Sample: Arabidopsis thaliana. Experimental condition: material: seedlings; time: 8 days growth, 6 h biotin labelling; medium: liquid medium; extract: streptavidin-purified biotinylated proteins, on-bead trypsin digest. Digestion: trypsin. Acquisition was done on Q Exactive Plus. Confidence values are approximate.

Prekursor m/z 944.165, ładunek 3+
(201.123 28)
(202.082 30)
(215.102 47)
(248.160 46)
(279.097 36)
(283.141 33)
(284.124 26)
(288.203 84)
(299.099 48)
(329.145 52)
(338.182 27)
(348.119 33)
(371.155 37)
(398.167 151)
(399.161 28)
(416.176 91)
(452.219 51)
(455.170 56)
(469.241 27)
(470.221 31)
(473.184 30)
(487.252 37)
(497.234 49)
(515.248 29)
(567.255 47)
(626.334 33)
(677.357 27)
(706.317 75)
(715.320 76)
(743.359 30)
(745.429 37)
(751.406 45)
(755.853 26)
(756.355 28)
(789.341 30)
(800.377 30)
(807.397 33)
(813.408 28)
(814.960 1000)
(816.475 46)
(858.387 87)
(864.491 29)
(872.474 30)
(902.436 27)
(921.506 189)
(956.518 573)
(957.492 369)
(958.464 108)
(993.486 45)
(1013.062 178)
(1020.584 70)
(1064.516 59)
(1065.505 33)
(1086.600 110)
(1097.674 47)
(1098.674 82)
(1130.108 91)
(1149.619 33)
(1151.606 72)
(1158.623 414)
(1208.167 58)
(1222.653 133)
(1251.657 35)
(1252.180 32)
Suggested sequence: VDNSVGSFLPADPSTLNLLGRPYELR
Chance of being right: 90%
Modifications: none
Monoisotopic mass: 2829.4661 Da
Matched intensity: 58%
Precursor neutral mass: 2829.473 Da
Order not fixed by the main ion series: V1-D2, P10-A11, P13-R21, P22-E24, L25-R26
What each peak is: 814.96 [y14^2+], 956.52 [y17^2+], 1158.62 [y21^2+], 1013.06 [y18^2+], 398.17 [b4-H2O], 1086.60 [y19^2+], 1130.11 [y20^2+], 416.18 [b4], 288.20 [y2], 1208.17 [y22^2+], 329.15 [b3], 497.23 [b5-H2O], 215.10 [b2], 487.25 [a5], 371.16 [int(ADPS)], 1251.66 [y23^2+], 1149.62 [y21-H2O^2+], 872.47 [y15^2+], 202.08 [int(NS)], 789.34 [b8-NH3], 515.25 [b5], 677.36 [y5], 902.44 [b9-NH3], 284.12 [int(PAD)]